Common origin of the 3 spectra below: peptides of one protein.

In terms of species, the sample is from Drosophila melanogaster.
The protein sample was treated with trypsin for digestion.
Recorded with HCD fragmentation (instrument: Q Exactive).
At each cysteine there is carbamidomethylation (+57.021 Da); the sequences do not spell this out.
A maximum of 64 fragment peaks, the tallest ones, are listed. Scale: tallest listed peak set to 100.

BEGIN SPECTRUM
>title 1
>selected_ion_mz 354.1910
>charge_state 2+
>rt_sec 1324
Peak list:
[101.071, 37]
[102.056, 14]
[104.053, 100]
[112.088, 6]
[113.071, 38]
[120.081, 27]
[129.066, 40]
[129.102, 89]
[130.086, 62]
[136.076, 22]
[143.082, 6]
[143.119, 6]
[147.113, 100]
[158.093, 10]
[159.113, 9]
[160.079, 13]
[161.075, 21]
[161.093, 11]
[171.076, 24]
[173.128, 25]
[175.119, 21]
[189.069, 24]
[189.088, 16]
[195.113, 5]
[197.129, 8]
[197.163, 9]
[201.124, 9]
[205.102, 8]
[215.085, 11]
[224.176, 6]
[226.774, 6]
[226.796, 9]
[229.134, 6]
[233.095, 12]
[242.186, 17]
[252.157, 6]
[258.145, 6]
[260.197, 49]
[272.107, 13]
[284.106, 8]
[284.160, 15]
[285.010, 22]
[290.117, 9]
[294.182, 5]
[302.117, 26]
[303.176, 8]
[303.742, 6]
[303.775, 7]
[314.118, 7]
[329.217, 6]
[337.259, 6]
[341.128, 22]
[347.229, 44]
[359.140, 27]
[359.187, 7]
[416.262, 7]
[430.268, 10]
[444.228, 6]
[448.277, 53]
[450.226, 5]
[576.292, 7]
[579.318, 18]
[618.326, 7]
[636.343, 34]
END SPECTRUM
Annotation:
y1 +K	147.11
y2 +L	260.20
y3 +S	347.23
y4 +T	448.28
y5 +M	579.32
y6 +G	636.34
b2 +AG	129.07
y1-18	129.10
y1-17	130.09
y2-18	242.19
y3-18	329.22
y4-18	430.27
y6-18	618.33
a2	101.07
GM-28 internal	161.08
TS-28 internal	161.09
TS-18 internal	171.08
SL-28 internal	173.13
GM internal	189.07
TS internal	189.09
SL internal	201.12
MT-28 internal	205.10
MT-18 internal	215.09
MT internal	233.10
GMT-18 internal	272.11
GMT internal	290.12
immonium M	104.05
Top hit: AGMTSLK (prob. 99%)

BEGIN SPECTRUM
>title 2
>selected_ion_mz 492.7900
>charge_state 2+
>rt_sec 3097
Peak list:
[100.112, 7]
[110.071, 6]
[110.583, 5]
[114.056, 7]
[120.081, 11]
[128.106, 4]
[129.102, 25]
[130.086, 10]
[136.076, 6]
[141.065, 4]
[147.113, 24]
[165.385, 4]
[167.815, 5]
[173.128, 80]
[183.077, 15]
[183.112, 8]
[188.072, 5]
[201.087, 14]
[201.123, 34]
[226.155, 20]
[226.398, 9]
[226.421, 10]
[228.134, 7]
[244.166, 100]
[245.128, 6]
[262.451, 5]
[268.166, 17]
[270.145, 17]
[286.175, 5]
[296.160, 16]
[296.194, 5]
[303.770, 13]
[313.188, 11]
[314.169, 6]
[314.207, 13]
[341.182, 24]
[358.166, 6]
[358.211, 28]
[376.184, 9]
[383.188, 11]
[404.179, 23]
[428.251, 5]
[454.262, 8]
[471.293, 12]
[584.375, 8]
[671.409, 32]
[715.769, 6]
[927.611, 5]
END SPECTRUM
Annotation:
y1 +K	147.11
y2 +P	244.17
y3 +N	358.21
y4 +L	471.29
y5 +L	584.38
y6 +S	671.41
b1 +[Acetyl]-A	114.06
b2 +S	201.09
b3 +I	314.17
y1-18	129.10
y1-17	130.09
y2-18	226.16
y3-17	341.18
y4-17	454.26
b2-18	183.08
b3-18	296.16
a3	286.18
SI-28 internal	173.13
SI-18 internal	183.11
SI internal	201.12
LN internal	228.13
ISL-18 internal	296.19
ISL internal	314.21
SLLN internal	428.25
Top hit: [Acetyl]-ASISLLNPK (prob. 99%)

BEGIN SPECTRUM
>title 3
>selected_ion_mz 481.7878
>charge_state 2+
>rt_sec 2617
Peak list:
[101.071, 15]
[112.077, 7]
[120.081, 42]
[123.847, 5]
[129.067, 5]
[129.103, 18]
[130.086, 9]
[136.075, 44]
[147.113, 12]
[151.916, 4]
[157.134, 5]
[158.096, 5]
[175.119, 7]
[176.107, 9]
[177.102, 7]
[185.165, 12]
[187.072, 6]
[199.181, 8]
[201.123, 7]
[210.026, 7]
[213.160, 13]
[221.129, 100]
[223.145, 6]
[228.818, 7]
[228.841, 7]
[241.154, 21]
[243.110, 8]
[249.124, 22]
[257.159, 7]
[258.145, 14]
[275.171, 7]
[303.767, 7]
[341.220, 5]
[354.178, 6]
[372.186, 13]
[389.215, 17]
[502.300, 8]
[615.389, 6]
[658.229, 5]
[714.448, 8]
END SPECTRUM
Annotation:
y1 +K	147.11
y2 +Q	275.17
y3 +N	389.22
y4 +I	502.30
y5 +L	615.39
y6 +V	714.45
b2 +TF	249.12
y1-18	129.10
y1-17	130.09
y2-17	258.15
y3-17	372.19
a2	221.13
VL-28 internal	185.17
VL internal	213.16
NQ internal	243.11
LIN internal	341.22
immonium Q	101.07
immonium F	120.08
Top hit: TFVLINQK (prob. 99%)

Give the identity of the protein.
Chaperonin containing TCP1 subunit 6 (CCT6, Q9VXQ5).

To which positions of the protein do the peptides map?
ASISLLNPK (2-10), TFVLINQK (290-297), AGMTSLK (526-532).

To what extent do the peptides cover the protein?
5% of the protein: 24 of 533 residues.